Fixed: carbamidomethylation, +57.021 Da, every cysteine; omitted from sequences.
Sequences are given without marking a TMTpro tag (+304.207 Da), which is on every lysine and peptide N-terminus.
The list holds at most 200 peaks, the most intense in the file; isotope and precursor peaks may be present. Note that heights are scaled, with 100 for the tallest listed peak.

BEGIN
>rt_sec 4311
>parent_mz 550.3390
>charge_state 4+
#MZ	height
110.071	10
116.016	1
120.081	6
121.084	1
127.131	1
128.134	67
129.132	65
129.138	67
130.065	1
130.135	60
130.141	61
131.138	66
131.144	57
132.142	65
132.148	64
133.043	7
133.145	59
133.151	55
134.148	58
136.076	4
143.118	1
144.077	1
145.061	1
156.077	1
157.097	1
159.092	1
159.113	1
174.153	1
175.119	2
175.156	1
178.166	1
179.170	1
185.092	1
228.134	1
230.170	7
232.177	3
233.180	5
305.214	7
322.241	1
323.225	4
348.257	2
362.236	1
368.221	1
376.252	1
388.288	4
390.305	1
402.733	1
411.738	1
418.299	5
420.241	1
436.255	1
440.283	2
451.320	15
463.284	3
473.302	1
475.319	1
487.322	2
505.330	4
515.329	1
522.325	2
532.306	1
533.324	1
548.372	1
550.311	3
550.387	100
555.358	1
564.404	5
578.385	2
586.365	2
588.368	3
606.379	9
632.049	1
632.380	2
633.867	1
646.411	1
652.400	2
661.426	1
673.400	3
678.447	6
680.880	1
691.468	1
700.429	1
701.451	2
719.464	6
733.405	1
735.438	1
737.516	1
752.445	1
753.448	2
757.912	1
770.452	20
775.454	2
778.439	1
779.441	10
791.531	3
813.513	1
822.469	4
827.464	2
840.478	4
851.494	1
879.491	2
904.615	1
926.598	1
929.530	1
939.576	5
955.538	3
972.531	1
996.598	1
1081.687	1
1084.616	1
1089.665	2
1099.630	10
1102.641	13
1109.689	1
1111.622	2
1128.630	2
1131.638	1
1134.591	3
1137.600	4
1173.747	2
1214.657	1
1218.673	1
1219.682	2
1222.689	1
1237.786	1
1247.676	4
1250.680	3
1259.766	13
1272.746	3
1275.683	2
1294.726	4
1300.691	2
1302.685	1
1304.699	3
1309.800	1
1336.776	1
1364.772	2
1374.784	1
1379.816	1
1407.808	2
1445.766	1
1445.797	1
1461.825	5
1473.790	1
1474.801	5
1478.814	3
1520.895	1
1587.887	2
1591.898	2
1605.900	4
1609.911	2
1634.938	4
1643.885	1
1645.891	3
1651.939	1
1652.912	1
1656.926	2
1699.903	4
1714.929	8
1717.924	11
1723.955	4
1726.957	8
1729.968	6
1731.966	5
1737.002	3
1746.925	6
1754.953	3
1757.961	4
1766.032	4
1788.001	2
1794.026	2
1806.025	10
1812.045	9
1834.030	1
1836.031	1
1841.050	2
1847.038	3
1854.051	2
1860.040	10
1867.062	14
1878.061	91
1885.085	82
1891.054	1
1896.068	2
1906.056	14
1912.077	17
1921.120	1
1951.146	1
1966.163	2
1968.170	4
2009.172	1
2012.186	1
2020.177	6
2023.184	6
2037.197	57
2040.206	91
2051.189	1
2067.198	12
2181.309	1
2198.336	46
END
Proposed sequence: no peptide assigned

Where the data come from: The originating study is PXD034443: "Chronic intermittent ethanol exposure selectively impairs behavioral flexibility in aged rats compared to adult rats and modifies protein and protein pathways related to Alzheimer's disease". Source organism: Rattus norvegicus. Proteolytic enzyme: trypsin. The instrument was Q Exactive HF.